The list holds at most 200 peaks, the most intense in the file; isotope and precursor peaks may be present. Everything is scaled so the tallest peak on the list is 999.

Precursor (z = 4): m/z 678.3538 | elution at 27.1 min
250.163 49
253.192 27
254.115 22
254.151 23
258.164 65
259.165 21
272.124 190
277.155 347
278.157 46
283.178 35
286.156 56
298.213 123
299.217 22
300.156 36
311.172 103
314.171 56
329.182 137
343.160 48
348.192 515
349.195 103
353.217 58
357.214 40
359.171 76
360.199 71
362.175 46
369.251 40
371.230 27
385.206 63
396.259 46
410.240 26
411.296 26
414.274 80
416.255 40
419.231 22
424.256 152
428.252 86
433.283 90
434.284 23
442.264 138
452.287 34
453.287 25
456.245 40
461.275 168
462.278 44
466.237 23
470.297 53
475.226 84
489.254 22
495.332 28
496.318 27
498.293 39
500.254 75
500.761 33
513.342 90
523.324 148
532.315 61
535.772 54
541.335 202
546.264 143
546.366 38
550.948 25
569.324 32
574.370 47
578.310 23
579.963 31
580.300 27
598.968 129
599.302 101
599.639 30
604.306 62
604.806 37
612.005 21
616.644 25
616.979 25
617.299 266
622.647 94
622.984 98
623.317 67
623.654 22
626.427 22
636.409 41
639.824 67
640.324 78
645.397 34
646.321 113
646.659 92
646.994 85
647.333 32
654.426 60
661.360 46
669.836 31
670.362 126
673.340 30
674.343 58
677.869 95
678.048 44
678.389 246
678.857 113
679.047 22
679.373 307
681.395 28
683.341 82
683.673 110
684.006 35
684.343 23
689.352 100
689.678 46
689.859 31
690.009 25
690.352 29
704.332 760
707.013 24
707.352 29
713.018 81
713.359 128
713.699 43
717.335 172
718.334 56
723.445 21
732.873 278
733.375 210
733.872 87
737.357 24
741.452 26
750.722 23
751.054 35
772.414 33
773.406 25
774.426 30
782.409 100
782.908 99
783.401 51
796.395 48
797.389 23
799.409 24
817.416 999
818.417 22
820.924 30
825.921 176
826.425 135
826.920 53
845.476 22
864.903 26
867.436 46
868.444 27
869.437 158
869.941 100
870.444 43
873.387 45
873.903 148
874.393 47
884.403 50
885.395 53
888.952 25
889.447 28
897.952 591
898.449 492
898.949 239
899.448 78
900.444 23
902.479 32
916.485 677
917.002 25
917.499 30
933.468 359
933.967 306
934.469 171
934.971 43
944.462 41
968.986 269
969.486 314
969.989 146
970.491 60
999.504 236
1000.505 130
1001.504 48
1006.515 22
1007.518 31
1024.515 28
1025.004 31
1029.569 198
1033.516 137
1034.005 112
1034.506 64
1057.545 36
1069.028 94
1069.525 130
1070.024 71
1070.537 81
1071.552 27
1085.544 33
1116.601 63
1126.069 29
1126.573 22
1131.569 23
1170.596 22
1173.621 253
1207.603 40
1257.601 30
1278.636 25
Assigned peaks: 254.115 internal AEA-18, 272.124 internal AEA, 277.155 b2, 278.157 b2 13C, 283.178 internal PGK, 298.213 internal ALL, 299.217 internal ALL 13C, 314.171 internal LAE, 343.160 internal AEAA, 348.192 b3, 349.195 b3 13C, 357.214 internal VSVA, 359.171 y6^2+, 369.251 internal ALLA, 385.206 internal LAEA, 433.283 a4, 434.284 a4 13C, 461.275 b4, 462.278 b4 13C, 500.254 y9^2+, 500.761 y9^2+ 13C, 535.772 y10^2+, 550.948 y16^3+, 579.963 y17^3+, 580.300 y17^3+ 13C, 598.968 y18^3+, 599.302 y18^3+ 13C, 599.639 y18^3+ 13C2, 604.306 y11^2+, 604.806 y11^2+ 13C, 622.647 y19^3+, 622.984 y19^3+ 13C, 623.317 y19^3+ 13C2, 623.654 y19^3+ 13C3, 639.824 y12^2+, 640.324 y12^2+ 13C, 645.397 b6, 646.321 y20^3+, 646.659 y20^3+ 13C, 646.994 y20^3+ 13C2, 647.333 y20^3+ 13C3, 689.352 y13^2+, 689.859 y13^2+ 13C, 713.018 y22^3+, 713.359 y22^3+ 13C, 713.699 y22^3+ 13C2, 717.335 y6, 718.334 y6 13C, 732.873 y14^2+, 733.375 y14^2+ 13C, 733.872 y14^2+ 13C2, 750.722 y23^3+, 751.054 y23^3+ 13C, 773.406 y15-18^2+, 782.409 y15^2+, 782.908 y15^2+ 13C, 817.416 y16-17^2+, 820.924 b17^2+, 825.921 y16^2+, 826.425 y16^2+ 13C, 826.920 y16^2+ 13C2, 845.476 b8, 869.437 y17^2+, 869.941 y17^2+ 13C, 870.444 y17^2+ 13C2, 888.952 y18-18^2+, 889.447 y18-18^2+ 13C, 897.952 y18^2+, 898.449 y18^2+ 13C, 898.949 y18^2+ 13C2, 899.448 y18^2+ 13C3, 933.468 y19^2+, 933.967 y19^2+ 13C, 934.469 y19^2+ 13C2, 934.971 y19^2+ 13C3, 968.986 y20^2+, 969.486 y20^2+ 13C, 969.989 y20^2+ 13C2, 970.491 y20^2+ 13C3, 999.504 y9, 1000.505 y9 13C, 1001.504 y9 13C2, 1024.515 y21-18^2+, 1025.004 y21-17^2+, 1033.516 y21^2+, 1069.028 y22^2+, 1069.525 y22^2+ 13C, 1070.024 y22^2+ 13C2, 1207.603 y11, 1278.636 y12
Top hit: LYALLAEAAGSSVSVAHAPGKPGEQMR
Estimated probability: 99%
Mods: none | Explained intensity: 58% | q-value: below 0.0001 | Protein match: UDP-glucose 4-epimerase (galE, Q1D6M2) | Residues whose order the peaks leave open: L1-Y2, P19-K21, P22-R27

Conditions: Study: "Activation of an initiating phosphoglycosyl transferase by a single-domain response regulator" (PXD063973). The sample is from Myxococcus xanthus DK 1622. Conditions of this sample: strain: DK1622 background; material: cells. The digest was prepared with trypsin. Instrument: Orbitrap Exploris 480; fragmentation: HCD.